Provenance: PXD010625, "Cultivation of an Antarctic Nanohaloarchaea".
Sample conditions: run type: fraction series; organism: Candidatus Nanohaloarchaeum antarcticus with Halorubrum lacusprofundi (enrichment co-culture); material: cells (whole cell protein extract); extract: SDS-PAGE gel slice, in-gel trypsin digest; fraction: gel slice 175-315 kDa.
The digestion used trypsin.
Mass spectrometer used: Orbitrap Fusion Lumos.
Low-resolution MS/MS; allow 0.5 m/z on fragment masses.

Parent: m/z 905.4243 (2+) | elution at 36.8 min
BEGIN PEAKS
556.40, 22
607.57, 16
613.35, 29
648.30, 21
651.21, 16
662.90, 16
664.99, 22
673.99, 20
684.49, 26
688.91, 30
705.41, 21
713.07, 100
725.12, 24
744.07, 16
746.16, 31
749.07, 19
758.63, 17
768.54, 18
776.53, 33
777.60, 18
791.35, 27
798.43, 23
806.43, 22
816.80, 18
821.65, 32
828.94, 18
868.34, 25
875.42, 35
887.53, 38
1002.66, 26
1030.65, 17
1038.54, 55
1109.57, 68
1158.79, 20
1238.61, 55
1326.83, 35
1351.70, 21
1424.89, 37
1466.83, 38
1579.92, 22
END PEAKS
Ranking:
  TEIDLEAYEEELEAR 99%
Mods: none
Formula: C77H120N18O32
Backbone bonds with an ion: 7 of 14
Measured neutral mass: 1808.834 Da
Marked peaks:
- y12-H2O^2, 725.12
- y7, 875.42
- y8, 1038.54
- y9, 1109.57
- y10, 1238.61
- y11, 1351.70
- y12, 1466.83
- y13, 1579.92